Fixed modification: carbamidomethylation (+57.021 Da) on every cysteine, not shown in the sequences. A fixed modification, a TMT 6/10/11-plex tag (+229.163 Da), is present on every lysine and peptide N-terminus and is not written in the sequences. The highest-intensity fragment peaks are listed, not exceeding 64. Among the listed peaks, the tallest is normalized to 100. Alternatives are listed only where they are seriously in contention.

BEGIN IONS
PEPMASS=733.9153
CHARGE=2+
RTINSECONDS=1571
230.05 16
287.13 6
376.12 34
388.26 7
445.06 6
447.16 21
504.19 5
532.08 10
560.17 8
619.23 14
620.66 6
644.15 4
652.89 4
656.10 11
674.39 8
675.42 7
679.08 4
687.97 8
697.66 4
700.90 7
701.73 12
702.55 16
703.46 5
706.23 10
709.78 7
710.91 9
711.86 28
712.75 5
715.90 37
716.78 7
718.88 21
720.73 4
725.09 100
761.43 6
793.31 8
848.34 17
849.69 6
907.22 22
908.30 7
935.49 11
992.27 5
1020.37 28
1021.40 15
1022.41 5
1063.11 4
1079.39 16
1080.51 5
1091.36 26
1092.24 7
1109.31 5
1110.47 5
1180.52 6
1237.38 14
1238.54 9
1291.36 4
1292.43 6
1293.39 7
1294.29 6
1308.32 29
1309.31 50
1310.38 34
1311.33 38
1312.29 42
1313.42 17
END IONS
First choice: GTGSSSSNLAK, probability 99%
Modified residues: only the fixed ones | Theoretical neutral mass: 1465.8142 Da | Precursor error: +1.2 ppm | Observed mass: 1465.816 Da | Order taken from the database: none
Fragment annotation:
287.13	b1
376.12	y1
445.06	b3
447.16	y2
504.19	a4
532.08	b4
560.17	y3
619.23	b5
674.39	y4
706.23	b6
725.09	precursor-H2O²⁺
761.43	y5
793.31	b7
848.34	y6
907.22	b8
908.30	b8 M+1
935.49	y7
1020.37	b9
1021.40	b9 M+1
1079.39	y9
1080.51	y9 M+1
1091.36	b10
1092.24	b10 M+1
1180.52	y10

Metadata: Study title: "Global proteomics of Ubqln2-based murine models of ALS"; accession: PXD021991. The study's record names Homo sapiens and Mus musculus. Conditions of this sample: material: hippocampus; tmt channels: Ubqln2 knockout and wild type littermates mixed; method: TMT10-plex SPS-MS3, Orbitrap Fusion; fraction: 5. Cleavage enzyme: trypsin. Fragment ions were generated by CID. The fragment scans are low resolution (about ±0.5 m/z).